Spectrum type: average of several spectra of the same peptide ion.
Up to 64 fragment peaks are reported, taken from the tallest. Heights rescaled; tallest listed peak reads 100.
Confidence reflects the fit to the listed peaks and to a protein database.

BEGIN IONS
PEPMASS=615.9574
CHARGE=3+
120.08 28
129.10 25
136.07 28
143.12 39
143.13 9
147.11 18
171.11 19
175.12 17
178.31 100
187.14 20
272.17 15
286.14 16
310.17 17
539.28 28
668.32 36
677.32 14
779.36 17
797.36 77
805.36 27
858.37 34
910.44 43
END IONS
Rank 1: YN(deam)AVIDQMLEEGTAYK (confidence 0.98)
Formula: C81H124N18O29S
Monoisotopic mass: 1844.8502 Da
Share of listed intensity explained: 62%
Backbone bonds with an ion: 7 of 15
Fragment matches: 797.36 y7+, 910.44 y8+, 143.12 internal-AV-CO, 668.32 y6+, 136.07 immonium Y, 539.28 y5+, 805.36 b7+, 129.10 y1-H2O+, 171.11 internal-AV, 147.11 y1+, 779.36 y7-H2O+, 310.17 y2+, 286.14 internal-N(deam)AV

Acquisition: Sample organism: Escherichia coli. The peptide ions were fragmented by HCD.